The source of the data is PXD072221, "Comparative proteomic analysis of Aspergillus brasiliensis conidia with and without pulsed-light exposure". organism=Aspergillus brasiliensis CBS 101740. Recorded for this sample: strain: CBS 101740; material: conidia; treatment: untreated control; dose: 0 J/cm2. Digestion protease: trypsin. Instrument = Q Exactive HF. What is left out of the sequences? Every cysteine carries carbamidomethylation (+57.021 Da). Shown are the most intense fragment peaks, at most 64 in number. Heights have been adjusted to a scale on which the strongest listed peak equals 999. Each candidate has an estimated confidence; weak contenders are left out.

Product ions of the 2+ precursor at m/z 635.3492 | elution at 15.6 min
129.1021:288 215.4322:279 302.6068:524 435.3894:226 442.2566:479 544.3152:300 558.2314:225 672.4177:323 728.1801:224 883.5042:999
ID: ASIDPNKIQQR
Confidence in the match: 90%
Calculated mass: 1268.6837 Da
Precursor mass error: +0.1 ppm
Share of listed intensity explained: 54%
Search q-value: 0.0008
Protein match: Bactericidal permeability-increasing protein (ASPBRDRAFT_136066, A0A1L9U708)
Identified fragments: [(883.5042, "y7"), (442.2566, "y7++"), (672.4177, "y5"), (544.3152, "y4")]